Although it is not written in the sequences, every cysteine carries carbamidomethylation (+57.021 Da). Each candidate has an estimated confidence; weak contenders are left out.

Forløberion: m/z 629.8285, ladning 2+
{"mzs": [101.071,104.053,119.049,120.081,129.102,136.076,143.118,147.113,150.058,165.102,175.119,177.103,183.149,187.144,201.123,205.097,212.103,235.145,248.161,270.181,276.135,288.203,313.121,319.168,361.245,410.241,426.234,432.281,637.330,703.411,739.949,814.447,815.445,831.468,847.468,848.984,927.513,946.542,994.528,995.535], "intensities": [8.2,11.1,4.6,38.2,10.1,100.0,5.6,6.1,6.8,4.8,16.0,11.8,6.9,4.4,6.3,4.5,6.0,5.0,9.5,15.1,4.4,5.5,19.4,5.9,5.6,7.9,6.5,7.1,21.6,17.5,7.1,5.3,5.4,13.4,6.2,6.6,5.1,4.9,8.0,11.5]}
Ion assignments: 150.058 y1, 313.121 y2, 426.234 b4, 637.330 b6, 847.468 b8, 946.542 b9, 270.181 a3, 212.103 int(PN), 101.071 imm(Q), 104.053 imm(M), 136.076 imm(Y)
Assignment: TPVQPNPIVYM
Certainty: secure
Modifications: none; Formula: C58H91N13O16S; Monoisotopic mass: 1257.6427 Da; Precursor error: -0.2 ppm; Bonds covered: 5 of 10; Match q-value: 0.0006; Protein match: NADH dehydrogenase [ubiquinone] 1 beta subcomplex subunit 10 (NDUFB10, O96000); Location: 17-27; Protein's organism: Homo sapiens; Measured neutral mass: 1257.642 Da; Termini: one end was not made by the enzyme; Order taken from the database: T1-Q4, P5-N6, P7-I8

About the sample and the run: Sample origin: Homo sapiens. Sample details: material: brain tissue; clinical group: idiopathic Parkinson's disease. The protease used was trypsin. Fragmentation by HCD; spectra measured on Q Exactive HF.